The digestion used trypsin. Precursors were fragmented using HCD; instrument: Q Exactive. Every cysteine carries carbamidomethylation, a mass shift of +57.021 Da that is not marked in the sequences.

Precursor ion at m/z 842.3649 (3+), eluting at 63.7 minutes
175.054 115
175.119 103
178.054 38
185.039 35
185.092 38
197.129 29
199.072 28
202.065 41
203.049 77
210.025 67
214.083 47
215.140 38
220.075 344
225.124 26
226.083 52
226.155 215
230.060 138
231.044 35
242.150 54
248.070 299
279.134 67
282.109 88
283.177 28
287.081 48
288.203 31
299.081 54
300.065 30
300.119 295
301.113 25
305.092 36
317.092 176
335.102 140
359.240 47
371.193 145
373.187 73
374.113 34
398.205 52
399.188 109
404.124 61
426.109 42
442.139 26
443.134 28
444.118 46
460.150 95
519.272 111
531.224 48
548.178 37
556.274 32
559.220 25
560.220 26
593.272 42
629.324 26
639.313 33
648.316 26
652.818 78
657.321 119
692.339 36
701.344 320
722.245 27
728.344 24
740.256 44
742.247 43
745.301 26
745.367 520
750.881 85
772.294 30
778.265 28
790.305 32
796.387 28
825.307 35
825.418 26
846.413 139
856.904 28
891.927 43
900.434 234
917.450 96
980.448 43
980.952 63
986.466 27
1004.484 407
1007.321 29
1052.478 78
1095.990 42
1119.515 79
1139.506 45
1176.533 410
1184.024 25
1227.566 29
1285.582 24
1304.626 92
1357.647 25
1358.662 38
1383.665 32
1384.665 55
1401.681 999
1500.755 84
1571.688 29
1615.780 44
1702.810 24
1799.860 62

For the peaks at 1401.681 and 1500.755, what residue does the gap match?
Subtraction gives 99.074, which matches the residue mass of valine (V) (99.068).

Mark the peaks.
ion	m/z
y_1	175.119
PS internal	185.092
VP internal	197.129
a_2	220.075
PK internal	226.155
b_2-H2O	230.060
b_2	248.070
PSD-H2O internal	282.109
PKG internal	283.177
GSC-H2O internal	287.081
y_2	288.203
PSD internal	300.119
GSC internal	305.092
b_3-H2O	317.092
b_3	335.102
y_3	359.240
y_6²⁺	373.187
PKGD internal	398.205
PSDV internal	399.188
b_4-H2O	404.124
CPSD internal	460.150
y_4	519.272
b_6-H2O	548.178
PKGDSA internal	556.274
y_5	648.316
y_12²⁺	652.818
y_13-H2O²⁺	692.339
y_13²⁺	701.344
y_6-NH3	728.344
y_6	745.367
y_14²⁺	750.881
y_7	846.413
y_17-NH3²⁺	891.927
y_17²⁺	900.434
y_8	917.450
y_18²⁺	980.448
y_18²⁺+i	980.952
y_9-H2O	986.466
y_9	1004.484
b_10-H2O	1007.321
y_20²⁺	1052.478
y_21²⁺	1095.990
y_10	1119.515
y_22²⁺	1139.506
y_11	1176.533
y_12	1304.626
y_13-H2O	1383.665
y_13-NH3	1384.665
y_13	1401.681
y_14	1500.755
y_15	1615.780
y_16	1702.810
y_17	1799.860

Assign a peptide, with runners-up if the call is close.
CSSSGSCPSDVPKGDSATPECALR, probability 99%

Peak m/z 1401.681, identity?
That peak, m/z 1401.681, is y_13: the last 13 residues (PKGDSATPECALR), charge 1+.